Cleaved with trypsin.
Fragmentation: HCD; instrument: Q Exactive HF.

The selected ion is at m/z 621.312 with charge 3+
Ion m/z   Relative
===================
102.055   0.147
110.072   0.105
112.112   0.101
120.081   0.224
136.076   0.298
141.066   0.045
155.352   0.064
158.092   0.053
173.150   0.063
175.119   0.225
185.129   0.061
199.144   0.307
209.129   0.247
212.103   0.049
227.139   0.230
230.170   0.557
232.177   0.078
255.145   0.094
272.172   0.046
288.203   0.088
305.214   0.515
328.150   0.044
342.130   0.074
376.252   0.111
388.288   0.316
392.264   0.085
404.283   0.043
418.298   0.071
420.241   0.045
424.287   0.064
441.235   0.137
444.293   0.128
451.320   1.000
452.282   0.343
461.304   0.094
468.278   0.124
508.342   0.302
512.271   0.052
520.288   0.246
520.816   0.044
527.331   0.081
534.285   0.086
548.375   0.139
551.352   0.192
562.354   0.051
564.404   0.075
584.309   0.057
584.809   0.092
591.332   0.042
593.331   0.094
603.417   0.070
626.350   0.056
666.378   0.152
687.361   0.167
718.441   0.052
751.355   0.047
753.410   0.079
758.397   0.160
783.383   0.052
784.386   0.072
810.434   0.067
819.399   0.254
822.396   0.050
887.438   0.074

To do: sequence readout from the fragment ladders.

The precursor appears at m/z 621.312 with charge 3+; its neutral mass is 1860.914 Da.

Series: y; read from: C-terminus; start: water plus a proton (19.018):
y1 175.119: +156.101 = R
y2 288.203: +113.084 = L/I
y(n) 444.293: +156.090 = maybe R, or G + V; order not shown
y(n) 591.332: +147.039 = M(+15.99)
y(n) 751.355: +160.023 = C(+57.02)
y(n) 822.396: +71.041 = A
From the last y ion up to MH+: 1039.53 = a gap of unknown composition

b-ion series, N-terminus onward, starting at 1.007 (a proton):
b1 452.282: +451.275 = F with the terminal +304.21
b2 551.352: +99.070 = V
b3 666.378: +115.026 = perhaps D
b4 753.410: +87.032 = S
b5 810.434: +57.024 = G

Between the cleavages of b 810.434 and y 822.396, by the precursor mass: 230.10 = maybe E + T, or M + V; order not shown

Partial sequence: [+304.2071]-FV[115.026]SG[230.10]AC[+57.0215]M[+15.9949][156.090]LR. I and L are not distinguished.

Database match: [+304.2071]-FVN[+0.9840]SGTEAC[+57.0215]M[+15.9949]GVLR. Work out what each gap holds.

115.026 Da is N[+0.9840], whose residues add up to 115.027.
230.10 Da is TE, whose residues add up to 230.090.
156.090 Da is GV, whose residues add up to 156.090.
Calculated mass 1860.903 Da; observed 1860.914 Da.

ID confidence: very high
What each peak is:
y1 175.119
y2 288.203
y4 444.293
y5 591.332
y6 751.355
y7 822.396
b1 452.282
b2 551.352
b3 666.378
b4 753.410
b5 810.434
y1-17 158.092
y5-64 527.331
y6-64 687.361
y7-64 758.397
y8-64 887.438
a1 424.287
imm(E) 102.055
imm(F) 120.081
cleaved tag 305.214